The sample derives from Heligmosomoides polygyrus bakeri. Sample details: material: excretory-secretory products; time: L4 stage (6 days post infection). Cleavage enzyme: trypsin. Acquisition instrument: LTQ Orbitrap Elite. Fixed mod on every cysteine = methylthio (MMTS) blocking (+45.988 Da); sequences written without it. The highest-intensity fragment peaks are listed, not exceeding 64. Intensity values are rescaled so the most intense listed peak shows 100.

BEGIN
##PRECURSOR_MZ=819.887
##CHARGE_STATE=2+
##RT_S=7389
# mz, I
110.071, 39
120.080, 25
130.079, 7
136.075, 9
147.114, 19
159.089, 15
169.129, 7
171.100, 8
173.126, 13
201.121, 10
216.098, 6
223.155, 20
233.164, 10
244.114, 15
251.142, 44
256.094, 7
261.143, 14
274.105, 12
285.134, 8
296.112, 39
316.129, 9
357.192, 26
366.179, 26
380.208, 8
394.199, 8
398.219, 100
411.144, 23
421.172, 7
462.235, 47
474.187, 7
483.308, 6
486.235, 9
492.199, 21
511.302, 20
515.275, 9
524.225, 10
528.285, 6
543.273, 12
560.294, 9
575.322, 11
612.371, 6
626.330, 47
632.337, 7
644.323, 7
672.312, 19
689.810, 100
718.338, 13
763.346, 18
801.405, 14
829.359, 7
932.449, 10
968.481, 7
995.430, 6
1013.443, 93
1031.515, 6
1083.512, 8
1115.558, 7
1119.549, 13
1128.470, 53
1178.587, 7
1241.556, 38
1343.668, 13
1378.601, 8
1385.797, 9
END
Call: LFHLDPSGTFIDCK (very high, 99%)
Modified residues: only the fixed ones
Calculated monoisotopic mass: 1637.7582 Da
Intensity explained: 58%
Backbone bonds with an ion: 10 of 13
Measured neutral mass: 1637.759 Da
Residues the ladder does not order: P6-S7, G8-T9, I11-D12
Fragment assignments: 398.22: b3+; 689.81: y12++; 1013.44: y9+; 1128.47: y10+; 626.33: b5+; 110.07: imm(H); 296.11: y2+; 1241.56: y11+; 366.18: internal HLD; 120.08: imm(F); 511.30: b4+; 147.11: y1+; 763.35: y13++; 1343.67: b12+; 233.16: a2+; 524.23: y4+; 285.13: internal FH; 380.21: b3-H2O+; 1378.60: y12+; 968.48: b9+; 1115.56: b10+; 829.36: y7+; 483.31: a4+; 995.43: y9-H2O+